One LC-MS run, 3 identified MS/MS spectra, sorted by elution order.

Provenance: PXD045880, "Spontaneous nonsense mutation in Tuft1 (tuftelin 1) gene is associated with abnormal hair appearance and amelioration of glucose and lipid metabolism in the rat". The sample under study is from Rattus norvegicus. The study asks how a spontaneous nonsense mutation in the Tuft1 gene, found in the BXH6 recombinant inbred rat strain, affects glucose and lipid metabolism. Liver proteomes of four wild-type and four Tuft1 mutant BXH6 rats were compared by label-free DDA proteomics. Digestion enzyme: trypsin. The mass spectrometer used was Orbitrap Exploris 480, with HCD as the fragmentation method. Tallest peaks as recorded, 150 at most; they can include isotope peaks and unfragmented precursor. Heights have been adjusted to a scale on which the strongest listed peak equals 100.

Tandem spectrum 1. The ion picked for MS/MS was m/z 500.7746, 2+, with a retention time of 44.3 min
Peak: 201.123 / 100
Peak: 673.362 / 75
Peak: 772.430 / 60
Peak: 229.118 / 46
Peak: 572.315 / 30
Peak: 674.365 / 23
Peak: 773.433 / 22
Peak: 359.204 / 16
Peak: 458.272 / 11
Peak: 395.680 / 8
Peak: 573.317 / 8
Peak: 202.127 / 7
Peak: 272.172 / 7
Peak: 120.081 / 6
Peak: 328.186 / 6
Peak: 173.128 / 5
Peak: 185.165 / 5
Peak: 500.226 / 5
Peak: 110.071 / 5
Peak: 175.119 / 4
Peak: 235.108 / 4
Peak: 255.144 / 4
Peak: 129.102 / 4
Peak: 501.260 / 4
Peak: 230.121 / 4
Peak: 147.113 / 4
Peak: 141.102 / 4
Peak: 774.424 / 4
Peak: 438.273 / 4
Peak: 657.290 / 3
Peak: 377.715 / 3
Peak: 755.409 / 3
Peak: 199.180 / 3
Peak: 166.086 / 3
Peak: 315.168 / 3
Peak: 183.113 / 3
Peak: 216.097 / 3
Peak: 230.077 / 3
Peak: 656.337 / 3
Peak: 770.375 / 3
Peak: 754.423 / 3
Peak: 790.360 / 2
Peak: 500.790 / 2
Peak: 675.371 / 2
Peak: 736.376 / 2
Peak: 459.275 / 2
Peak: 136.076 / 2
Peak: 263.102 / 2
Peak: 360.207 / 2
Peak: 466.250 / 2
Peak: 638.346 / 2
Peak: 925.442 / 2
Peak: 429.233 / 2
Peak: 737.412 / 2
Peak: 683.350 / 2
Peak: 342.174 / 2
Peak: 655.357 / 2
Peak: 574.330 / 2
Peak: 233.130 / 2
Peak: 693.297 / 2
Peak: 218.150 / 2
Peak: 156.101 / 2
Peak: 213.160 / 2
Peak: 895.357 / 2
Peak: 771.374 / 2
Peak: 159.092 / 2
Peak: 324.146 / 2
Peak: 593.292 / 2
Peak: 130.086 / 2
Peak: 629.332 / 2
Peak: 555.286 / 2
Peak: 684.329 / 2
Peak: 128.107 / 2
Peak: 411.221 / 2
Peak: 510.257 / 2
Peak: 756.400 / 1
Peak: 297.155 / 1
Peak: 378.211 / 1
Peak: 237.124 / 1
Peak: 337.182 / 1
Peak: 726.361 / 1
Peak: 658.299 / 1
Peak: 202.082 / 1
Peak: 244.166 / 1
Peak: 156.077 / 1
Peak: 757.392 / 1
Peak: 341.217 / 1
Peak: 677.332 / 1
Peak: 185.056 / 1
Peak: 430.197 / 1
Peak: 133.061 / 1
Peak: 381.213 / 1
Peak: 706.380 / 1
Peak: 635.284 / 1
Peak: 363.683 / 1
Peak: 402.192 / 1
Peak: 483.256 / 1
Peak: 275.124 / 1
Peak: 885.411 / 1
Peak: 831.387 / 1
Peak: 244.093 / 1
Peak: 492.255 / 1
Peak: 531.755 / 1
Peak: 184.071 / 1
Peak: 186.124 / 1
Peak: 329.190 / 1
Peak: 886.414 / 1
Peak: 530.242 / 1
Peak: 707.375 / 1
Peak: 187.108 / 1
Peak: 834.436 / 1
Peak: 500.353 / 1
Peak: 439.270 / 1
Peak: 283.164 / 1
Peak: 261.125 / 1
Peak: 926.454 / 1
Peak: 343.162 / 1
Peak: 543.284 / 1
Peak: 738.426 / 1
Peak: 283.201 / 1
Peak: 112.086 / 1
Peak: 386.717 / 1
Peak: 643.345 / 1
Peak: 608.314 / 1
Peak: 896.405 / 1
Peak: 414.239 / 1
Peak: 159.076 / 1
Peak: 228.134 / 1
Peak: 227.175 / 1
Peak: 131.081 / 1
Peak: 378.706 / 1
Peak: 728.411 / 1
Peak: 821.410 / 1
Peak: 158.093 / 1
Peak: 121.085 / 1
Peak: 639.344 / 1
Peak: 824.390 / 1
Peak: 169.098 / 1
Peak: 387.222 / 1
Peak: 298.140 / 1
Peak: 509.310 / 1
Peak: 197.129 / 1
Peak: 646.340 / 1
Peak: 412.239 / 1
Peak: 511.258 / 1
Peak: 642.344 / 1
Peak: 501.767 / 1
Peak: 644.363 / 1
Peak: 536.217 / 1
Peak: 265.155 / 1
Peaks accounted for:
175.119	y1
272.172	y2
359.204	y3
458.272	y4
572.315	y5
673.362	y6
337.182	y6^2
772.430	y7
386.717	y7^2
229.118	b2
328.186	b3
429.233	b4
642.344	b6
158.093	y1-NH3
255.144	y2-NH3
342.174	y3-NH3
555.286	y5-NH3
655.357	y6-H2O
656.337	y6-NH3
754.423	y7-H2O
755.409	y7-NH3
377.715	y7-H2O^2
411.221	b4-H2O
201.123	a2
169.098	int. VS-H2O
185.165	int. IV-CO
187.108	int. VS
213.160	int. IV
216.097	int. TN
297.155	int. VTN-H2O
315.168	int. VTN
112.086	immonium R-NH3
202.127	a2 13C
230.121	b2 13C
329.190	b3 13C
360.207	y3 13C
387.222	y7^2 13C
459.275	y4 13C
573.317	y5 13C
674.365	y6 13C
675.371	y6 13C2
773.433	y7 13C
Best match: DIVTNVSPR (99%)
Mods: none
Explained intensity: 72%
Bond coverage: 7 of 8
Precursor neutral mass: 999.535 Da

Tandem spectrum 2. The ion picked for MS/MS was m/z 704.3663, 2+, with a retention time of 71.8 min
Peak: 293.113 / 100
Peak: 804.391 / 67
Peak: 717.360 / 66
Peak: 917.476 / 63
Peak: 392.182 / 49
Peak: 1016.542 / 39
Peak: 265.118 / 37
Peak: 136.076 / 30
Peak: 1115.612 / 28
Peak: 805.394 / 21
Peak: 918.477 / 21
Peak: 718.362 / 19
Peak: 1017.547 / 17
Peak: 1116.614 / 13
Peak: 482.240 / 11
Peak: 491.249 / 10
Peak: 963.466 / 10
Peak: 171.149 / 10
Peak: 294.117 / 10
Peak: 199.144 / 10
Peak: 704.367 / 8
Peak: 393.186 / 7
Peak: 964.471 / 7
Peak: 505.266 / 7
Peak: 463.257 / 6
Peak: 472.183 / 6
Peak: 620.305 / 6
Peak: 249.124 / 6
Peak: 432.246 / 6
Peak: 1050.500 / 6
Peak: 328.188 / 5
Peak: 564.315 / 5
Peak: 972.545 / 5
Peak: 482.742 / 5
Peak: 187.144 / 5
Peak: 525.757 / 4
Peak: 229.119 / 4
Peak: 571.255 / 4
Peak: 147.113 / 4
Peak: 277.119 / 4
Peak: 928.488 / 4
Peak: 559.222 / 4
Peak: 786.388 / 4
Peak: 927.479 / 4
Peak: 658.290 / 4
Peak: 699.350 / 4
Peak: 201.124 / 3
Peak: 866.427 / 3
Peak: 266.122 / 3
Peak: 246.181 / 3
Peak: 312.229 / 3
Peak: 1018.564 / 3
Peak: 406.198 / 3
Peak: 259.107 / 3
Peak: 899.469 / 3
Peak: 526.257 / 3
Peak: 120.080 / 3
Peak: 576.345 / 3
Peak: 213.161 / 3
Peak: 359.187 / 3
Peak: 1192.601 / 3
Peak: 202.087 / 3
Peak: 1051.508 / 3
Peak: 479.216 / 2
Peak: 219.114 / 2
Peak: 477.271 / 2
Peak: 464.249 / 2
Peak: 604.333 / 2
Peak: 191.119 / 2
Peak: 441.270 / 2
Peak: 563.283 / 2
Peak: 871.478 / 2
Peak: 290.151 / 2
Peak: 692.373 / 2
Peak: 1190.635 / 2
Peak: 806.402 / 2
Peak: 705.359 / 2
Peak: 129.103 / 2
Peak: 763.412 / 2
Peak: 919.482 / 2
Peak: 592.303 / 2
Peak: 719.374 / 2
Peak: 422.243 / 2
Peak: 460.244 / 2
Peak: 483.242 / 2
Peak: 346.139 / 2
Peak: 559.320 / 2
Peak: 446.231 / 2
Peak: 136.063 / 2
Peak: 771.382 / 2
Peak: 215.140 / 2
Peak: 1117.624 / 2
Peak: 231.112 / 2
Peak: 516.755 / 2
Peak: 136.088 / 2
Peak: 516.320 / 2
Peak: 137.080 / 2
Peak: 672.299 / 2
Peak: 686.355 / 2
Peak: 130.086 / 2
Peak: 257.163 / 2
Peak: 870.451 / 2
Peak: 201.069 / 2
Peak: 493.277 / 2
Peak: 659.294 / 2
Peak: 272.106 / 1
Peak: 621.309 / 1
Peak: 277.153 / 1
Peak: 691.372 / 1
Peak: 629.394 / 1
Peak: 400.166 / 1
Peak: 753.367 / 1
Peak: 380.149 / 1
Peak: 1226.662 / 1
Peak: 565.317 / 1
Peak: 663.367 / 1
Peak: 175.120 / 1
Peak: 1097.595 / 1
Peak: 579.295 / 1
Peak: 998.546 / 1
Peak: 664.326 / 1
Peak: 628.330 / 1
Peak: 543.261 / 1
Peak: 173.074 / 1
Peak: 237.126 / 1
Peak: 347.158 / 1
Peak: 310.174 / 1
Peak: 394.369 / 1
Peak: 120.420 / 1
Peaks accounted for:
147.113	y1
246.181	y2
432.246	y4
563.283	y5
620.305	y6
717.360	y7
359.187	y7^2
804.391	y8
917.476	y9
1016.542	y10
1115.612	y11
293.113	b2
392.182	b3
491.249	b4
604.333	b5
691.372	b6
129.103	y1-H2O
130.086	y1-NH3
699.350	y7-H2O
786.388	y8-H2O
899.469	y9-H2O
1097.595	y11-H2O
265.118	a2
463.257	a4
663.367	a6
704.367	precursor^2
171.149	int. VV-CO
199.144	int. VV
201.124	int. LS
213.161	int. VL
229.119	int. EV
310.174	int. EVV-H2O
312.229	int. VVL
328.188	int. EVV
441.270	int. EVVL
472.183	int. PGMGE
571.255	int. PGMGEV
136.076	immonium Y
137.080	immonium Y 13C
266.122	a2 13C
294.117	b2 13C
393.186	b3 13C
621.309	y6 13C
718.362	y7 13C
805.394	y8 13C
806.402	y8 13C2
918.477	y9 13C
919.482	y9 13C2
1017.547	y10 13C
1116.614	y11 13C
1117.624	y11 13C2
Best match: YEVVLSPGMGEVK (99%)
Mods: none
Explained intensity: 78%
Bond coverage: 10 of 12
Precursor neutral mass: 1406.718 Da

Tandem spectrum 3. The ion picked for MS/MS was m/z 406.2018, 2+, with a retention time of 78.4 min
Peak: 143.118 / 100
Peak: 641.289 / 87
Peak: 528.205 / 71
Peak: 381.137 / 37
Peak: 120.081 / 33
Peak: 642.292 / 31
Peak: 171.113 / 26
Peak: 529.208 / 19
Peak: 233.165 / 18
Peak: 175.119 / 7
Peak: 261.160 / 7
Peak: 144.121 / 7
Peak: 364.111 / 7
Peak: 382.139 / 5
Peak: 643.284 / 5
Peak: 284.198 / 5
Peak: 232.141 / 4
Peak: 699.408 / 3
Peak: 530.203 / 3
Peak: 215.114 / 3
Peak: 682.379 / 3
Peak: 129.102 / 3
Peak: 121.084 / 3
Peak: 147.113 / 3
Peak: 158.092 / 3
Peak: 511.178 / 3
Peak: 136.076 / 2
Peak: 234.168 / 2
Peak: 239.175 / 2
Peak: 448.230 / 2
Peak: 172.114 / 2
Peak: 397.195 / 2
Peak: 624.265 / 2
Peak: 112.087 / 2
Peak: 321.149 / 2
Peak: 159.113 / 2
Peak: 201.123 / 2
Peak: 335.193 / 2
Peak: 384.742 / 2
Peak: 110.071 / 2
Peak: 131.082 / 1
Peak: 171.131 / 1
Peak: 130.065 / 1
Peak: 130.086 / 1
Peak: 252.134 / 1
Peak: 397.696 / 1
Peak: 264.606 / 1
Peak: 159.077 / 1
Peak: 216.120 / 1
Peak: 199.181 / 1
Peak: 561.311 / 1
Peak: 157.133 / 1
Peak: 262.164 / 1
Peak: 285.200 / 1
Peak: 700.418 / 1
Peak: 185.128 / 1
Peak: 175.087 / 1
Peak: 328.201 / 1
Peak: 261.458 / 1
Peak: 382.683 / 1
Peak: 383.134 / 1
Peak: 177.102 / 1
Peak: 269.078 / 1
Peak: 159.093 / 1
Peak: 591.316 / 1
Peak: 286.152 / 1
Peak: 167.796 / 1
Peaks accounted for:
175.119	y1
232.141	y2
381.137	y3
528.205	y4
264.606	y4^2
641.289	y5
321.149	y5^2
171.113	b2
284.198	b3
158.092	y1-NH3
215.114	y2-NH3
364.111	y3-NH3
511.178	y4-NH3
624.265	y5-NH3
143.118	a2
397.195	precursor-H2O^2
233.165	int. LF-CO
261.160	int. LF
112.087	immonium R-NH3
120.081	immonium F
121.084	immonium F 13C
144.121	a2 13C
172.114	b2 13C
234.168	int. LF-CO 13C
262.164	int. LF 13C
285.200	b3 13C
382.139	y3 13C
397.696	precursor-H2O^2 13C
529.208	y4 13C
642.292	y5 13C
Best match: GILFC[+45.9877]GR (99%)
Mods: methylthio (MMTS) blocking on C5
Explained intensity: 89%
Bond coverage: 5 of 6
Organism: Rattus norvegicus
Precursor neutral mass: 810.389 Da